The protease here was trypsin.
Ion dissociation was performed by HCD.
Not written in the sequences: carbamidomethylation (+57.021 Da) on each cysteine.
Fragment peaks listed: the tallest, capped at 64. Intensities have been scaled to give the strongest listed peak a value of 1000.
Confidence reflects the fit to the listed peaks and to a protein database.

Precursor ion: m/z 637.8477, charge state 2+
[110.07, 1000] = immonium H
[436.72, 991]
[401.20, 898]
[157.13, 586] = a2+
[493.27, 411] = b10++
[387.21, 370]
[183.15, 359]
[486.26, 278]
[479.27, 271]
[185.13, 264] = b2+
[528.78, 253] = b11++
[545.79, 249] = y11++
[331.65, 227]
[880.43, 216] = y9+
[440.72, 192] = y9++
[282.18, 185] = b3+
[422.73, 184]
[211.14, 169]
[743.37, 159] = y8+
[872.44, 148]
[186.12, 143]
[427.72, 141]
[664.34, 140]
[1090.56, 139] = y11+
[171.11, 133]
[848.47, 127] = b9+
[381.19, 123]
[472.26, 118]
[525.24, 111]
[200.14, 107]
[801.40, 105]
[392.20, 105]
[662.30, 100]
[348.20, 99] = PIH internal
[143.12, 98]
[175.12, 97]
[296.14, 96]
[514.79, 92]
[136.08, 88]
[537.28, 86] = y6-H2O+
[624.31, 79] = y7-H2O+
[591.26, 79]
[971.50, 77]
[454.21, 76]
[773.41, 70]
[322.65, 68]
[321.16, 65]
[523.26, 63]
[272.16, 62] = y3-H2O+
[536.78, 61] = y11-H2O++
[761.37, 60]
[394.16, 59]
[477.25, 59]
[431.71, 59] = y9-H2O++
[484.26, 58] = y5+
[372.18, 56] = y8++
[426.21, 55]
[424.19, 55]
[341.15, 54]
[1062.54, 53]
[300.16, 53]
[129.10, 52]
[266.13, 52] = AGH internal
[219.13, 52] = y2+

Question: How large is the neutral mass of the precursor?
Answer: The expression (m/z − 1.00728) × 2 evaluates to 1273.681 Da.

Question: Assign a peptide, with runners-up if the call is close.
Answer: ALPIHTSAGHAVT
Probability correct: 0.99
Also possible: none

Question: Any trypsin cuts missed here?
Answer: None were missed.